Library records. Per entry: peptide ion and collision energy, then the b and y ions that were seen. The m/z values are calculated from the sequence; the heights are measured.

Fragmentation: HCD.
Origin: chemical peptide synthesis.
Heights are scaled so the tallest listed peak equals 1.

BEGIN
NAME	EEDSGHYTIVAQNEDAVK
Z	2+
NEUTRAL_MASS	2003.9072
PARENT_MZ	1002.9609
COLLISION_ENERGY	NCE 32
* 1187.63 -> 1.00 "y11"
* 874.43 -> 0.99 "y8"
* 655.23 -> 0.88 "b6"
* 973.49 -> 0.83 "y9"
* 1131.50 -> 0.77 "b10"
* 818.30 -> 0.75 "b7"
* 1350.69 -> 0.72 "y12"
* 919.34 -> 0.57 "b8"
* 1032.43 -> 0.56 "b9"
* 147.11 -> 0.46 "y1"
* 1202.53 -> 0.44 "b11"
* 317.22 -> 0.41 "y3"
* 1086.58 -> 0.39 "y10"
* 675.33 -> 0.37 "y6"
* 432.25 -> 0.31 "y4"
* 246.18 -> 0.31 "y2"
* 1330.59 -> 0.26 "b12"
* 744.38 -> 0.25 "y13(2+)"
* 816.40 -> 0.20 "y15(2+)"
* 873.92 -> 0.18 "y16(2+)"
* 803.39 -> 0.17 "y7"
* 561.29 -> 0.16 "y5"
* 1688.70 -> 0.14 "b15"
* 1487.75 -> 0.10 "y13"
* 1759.74 -> 0.09 "b16"
* 787.34 -> 0.08 "b14(2+)"
* 880.37 -> 0.07 "b16(2+)"
* 1858.81 -> 0.06 "b17"
* 1573.68 -> 0.06 "b14"
* 1444.63 -> 0.05 "b13"
* 1631.80 -> 0.05 "y15"
* 259.09 -> 0.05 "b2"
* 566.25 -> 0.05 "b10(2+)"
* 938.44 -> 0.05 "y17(2+)"
END

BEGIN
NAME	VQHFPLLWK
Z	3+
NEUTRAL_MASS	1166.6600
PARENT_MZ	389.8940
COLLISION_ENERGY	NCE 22
* 446.28 -> 1.00 "y3"
* 328.71 -> 0.83 "y5(2+)"
* 365.19 -> 0.77 "b3"
* 656.41 -> 0.73 "y5"
* 512.26 -> 0.54 "b4"
* 305.16 -> 0.47 "b5(2+)"
* 534.80 -> 0.47 "y8(2+)"
* 333.19 -> 0.45 "y2"
* 559.36 -> 0.42 "y4"
* 470.77 -> 0.33 "y7(2+)"
* 803.48 -> 0.22 "y6"
* 147.11 -> 0.19 "y1"
* 722.40 -> 0.17 "b6"
* 361.70 -> 0.16 "b6(2+)"
* 256.63 -> 0.15 "b4(2+)"
* 609.31 -> 0.14 "b5"
* 402.24 -> 0.08 "y6(2+)"
* 835.48 -> 0.08 "b7"
* 223.64 -> 0.06 "y3(2+)"
* 228.13 -> 0.03 "b2"
* 183.10 -> 0.01 "b3(2+)"
* 418.24 -> 0.01 "b7(2+)"
END

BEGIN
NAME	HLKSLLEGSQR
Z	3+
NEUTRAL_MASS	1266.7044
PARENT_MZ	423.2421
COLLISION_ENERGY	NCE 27
* 447.23 -> 1.00 "y4"
* 576.27 -> 0.99 "y5"
* 251.15 -> 0.19 "b2"
* 689.36 -> 0.18 "y6"
* 346.73 -> 0.13 "b6(2+)"
* 175.12 -> 0.12 "y1"
* 579.36 -> 0.11 "b5"
* 390.21 -> 0.09 "y3"
* 509.29 -> 0.09 "y9(2+)"
* 565.83 -> 0.08 "y10(2+)"
* 290.18 -> 0.08 "b5(2+)"
* 411.25 -> 0.08 "b7(2+)"
* 889.47 -> 0.05 "y8"
* 692.45 -> 0.04 "b6"
* 466.28 -> 0.04 "b4"
* 345.18 -> 0.04 "y6(2+)"
* 379.25 -> 0.04 "b3"
* 303.18 -> 0.04 "y2"
* 802.44 -> 0.01 "y7"
* 195.61 -> 0.01 "y3(2+)"
* 233.64 -> 0.01 "b4(2+)"
* 439.76 -> 0.01 "b8(2+)"
* 547.30 -> 0.01 "b10(2+)"
* 224.12 -> 0.01 "y4(2+)"
* 288.64 -> 0.01 "y5(2+)"
END

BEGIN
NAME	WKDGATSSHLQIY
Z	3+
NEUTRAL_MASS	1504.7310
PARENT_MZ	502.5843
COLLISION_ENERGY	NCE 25
* 606.29 -> 1.00 "b11(2+)"
* 182.08 -> 0.59 "y1"
* 662.84 -> 0.58 "b12(2+)"
* 542.26 -> 0.10 "b10(2+)"
* 295.17 -> 0.09 "y2"
* 485.72 -> 0.05 "b9(2+)"
* 315.18 -> 0.04 "b2"
* 1083.52 -> 0.04 "b10"
* 558.27 -> 0.02 "b5"
* 430.21 -> 0.02 "b3"
* 970.44 -> 0.01 "b9"
* 847.43 -> 0.01 "y7"
* 1211.58 -> 0.01 "b11"
* 279.64 -> 0.01 "b5(2+)"
END

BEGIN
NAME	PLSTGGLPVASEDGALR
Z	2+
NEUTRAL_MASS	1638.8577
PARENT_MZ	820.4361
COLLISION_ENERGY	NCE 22
* 1014.52 -> 1.00 "y10"
* 626.35 -> 0.53 "b7"
* 715.37 -> 0.15 "y15(2+)"
* 818.40 -> 0.13 "y8"
* 1429.73 -> 0.13 "y15"
* 211.14 -> 0.12 "b2"
* 298.18 -> 0.11 "b3"
* 1241.65 -> 0.09 "y13"
* 747.36 -> 0.09 "y7"
* 1184.63 -> 0.07 "y12"
* 822.47 -> 0.07 "b9"
* 399.22 -> 0.05 "b4"
* 1342.70 -> 0.05 "y14"
* 175.12 -> 0.05 "y1"
* 1127.61 -> 0.05 "y11"
* 771.91 -> 0.04 "y16(2+)"
* 1224.61 -> 0.04 "b13"
* 513.27 -> 0.04 "b6"
* 456.25 -> 0.04 "b5"
* 893.51 -> 0.03 "b10"
* 507.76 -> 0.03 "y10(2+)"
* 288.20 -> 0.02 "y2"
* 660.33 -> 0.02 "y6"
END